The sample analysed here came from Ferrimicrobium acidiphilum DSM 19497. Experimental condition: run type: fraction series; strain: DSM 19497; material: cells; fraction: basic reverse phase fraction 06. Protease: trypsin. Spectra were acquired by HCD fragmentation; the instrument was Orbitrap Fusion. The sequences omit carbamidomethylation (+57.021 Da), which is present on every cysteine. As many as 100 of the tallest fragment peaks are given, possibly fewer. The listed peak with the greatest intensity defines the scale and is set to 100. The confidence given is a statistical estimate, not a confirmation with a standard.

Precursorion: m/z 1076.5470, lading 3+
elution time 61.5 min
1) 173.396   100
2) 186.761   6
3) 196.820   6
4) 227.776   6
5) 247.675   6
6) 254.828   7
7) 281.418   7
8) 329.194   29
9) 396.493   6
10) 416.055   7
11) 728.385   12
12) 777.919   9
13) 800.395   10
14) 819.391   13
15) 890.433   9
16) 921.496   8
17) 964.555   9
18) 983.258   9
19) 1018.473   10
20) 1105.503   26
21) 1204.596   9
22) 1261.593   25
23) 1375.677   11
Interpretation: FGEISDAVAPVAAVAGVLADLGVSSMQLDDPGR
Confidence: 0.60
Other candidates: another sequence or form (confidence 0.40)
Neutral mass: 3226.619 Da
Labelled peaks: 329.19 is y3+, 800.40 is y7+, 819.39 is b8+, 890.43 is b9+, 1018.47 is y9+, 1105.50 is y10+, 1261.59 is y12+